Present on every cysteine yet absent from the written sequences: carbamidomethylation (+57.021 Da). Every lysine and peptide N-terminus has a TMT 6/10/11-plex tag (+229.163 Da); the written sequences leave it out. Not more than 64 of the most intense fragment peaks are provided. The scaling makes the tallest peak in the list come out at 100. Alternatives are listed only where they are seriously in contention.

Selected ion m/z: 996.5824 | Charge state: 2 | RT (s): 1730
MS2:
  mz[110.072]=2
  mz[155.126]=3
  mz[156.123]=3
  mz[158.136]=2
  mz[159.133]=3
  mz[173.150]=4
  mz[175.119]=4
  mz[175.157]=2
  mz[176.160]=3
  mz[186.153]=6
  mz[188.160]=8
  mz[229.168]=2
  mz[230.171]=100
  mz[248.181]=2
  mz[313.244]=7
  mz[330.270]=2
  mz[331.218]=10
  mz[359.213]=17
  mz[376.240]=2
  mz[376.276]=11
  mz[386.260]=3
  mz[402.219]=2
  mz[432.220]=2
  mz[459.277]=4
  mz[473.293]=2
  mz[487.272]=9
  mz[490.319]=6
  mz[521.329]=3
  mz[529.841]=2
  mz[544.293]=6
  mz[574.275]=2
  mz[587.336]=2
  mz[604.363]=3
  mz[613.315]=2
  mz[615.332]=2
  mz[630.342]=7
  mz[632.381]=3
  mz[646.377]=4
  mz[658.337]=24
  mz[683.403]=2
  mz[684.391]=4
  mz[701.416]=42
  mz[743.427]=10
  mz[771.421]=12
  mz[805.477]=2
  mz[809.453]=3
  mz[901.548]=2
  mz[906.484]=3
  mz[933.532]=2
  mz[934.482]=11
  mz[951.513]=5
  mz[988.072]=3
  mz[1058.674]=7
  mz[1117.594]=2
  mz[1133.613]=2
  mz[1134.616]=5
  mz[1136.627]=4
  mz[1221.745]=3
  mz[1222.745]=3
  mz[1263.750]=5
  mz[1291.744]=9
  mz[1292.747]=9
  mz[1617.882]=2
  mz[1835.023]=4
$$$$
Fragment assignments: 376.276 (y1 +K); 490.319 (y2 +N); 604.363 (y3 +N); 701.416 (y4 +P); 1058.674 (y5 +K); 529.841 (y5^2); 1221.745 (y6 +Y); 359.213 (b1 +E); 487.272 (b2 +Q); 544.293 (b3 +G); 658.337 (b4 +N); 771.421 (b5 +I); 934.482 (b6 +Y); 1291.744 (b7 +K); 646.377 (b7^2); 473.293 (y2-17); 587.336 (y3-17); 683.403 (y4-18); 684.391 (y4-17); 521.329 (y5-17^2); 331.218 (a1); 459.277 (a2); 630.342 (a4); 743.427 (a5); 906.484 (a6); 1263.750 (a7); 988.072 (parent-17^2); 230.171 (cleaved tag); 1222.745 (y6 iso1); 1292.747 (b7 iso1)
Proposed peptide: EQGNIYKPNNK
Probability: 0.99
Mods: only the fixed ones | Molecular formula: C80[13C]12H149N20[15N]3O25 | Calculated monoisotopic mass: 1991.1409 Da | Precursor error: +4.7 ppm | Backbone bonds with an ion: 10 of 10 | Precursor neutral mass: 1991.150 Da | Residues the ladder does not order: none

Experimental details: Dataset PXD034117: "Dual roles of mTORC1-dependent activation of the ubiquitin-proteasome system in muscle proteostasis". Derived from Mus musculus. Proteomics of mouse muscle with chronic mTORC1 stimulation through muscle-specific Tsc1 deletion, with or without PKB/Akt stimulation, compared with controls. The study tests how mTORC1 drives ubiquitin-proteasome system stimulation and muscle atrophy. Conditions of this sample: material: skeletal muscle. Protein cleavage by trypsin. Instrument = Q Exactive HF.